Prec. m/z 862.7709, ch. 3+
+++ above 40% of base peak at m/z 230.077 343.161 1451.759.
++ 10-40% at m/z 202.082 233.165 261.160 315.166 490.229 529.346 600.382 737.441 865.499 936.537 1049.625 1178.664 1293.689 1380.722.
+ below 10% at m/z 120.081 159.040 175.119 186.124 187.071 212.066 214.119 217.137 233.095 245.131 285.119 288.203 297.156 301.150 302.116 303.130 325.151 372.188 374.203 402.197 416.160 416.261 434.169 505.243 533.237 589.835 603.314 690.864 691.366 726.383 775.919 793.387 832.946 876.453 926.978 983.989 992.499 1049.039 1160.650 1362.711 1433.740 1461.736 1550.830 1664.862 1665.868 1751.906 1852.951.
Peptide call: (+43.01)-DAIFIMTSNVASDEIAQHALQLR, near certain
Mods: carbamylation on the N-terminus
Chemical formula: C111H180N32O37S
Theoretical neutral mass: 2585.2908 Da
Precursor error: +0.0 ppm
Intensity explained: 95%
Taxon: Homo sapiens
Order not fixed by the main ion series: none
Peak labels:
b3+: 343.16
b2+: 230.08
y13+: 1451.76
b4+: 490.23
y12+: 1380.72
y8+: 936.54
a3+: 315.17
y6+: 737.44
y5+: 600.38
internal-IF-CO: 233.17
internal-IF: 261.16
a2+: 202.08
y11+: 1293.69
y7+: 865.50
y4+: 529.35
y10+: 1178.66
y9+: 1049.63
y1+: 175.12
y3+: 416.26
y14+: 1550.83
b5+: 603.31
internal-SNV: 301.15
y2+: 288.20
y18++: 992.50
y13++: 726.38
y17++: 926.98
b2-H2O+: 212.07
y16+: 1751.91
y16++: 876.45
b1+: 159.04
internal-TSN: 303.13
internal-MT: 233.10
internal-TSNV: 402.20
internal-MTSN: 434.17
y18-NH3++: 983.99
y14++: 775.92
F immonium: 120.08
internal-IM: 245.13
y15++: 832.95
b3-H2O+: 325.15
internal-NV-CO: 186.12
y15+ iso1: 1665.87
y12++ iso1: 691.37
internal-NV: 214.12
y17+: 1852.95
y13-H2O+: 1433.74
y12++: 690.86
internal-SNVA: 372.19
y10++: 589.84
y15+: 1664.86
y10-H2O+: 1160.65
y12-H2O+: 1362.71
internal-TSN-H2O: 285.12
y19++: 1049.04
internal-IM-CO: 217.14

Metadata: The sample was sourced from Homo sapiens. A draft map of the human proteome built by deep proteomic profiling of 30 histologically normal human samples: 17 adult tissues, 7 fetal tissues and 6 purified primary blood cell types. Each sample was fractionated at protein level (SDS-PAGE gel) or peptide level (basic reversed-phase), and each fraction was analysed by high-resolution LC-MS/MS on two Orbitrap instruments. Experimental condition: clinical group: histologically normal; time: adult; material: CD4+ T cells; extract: basic reversed-phase peptide fractionation; method: basic reversed-phase fractionation, LTQ Orbitrap Elite; fraction: 15. The digesting enzyme was trypsin. Ions fragmented via HCD.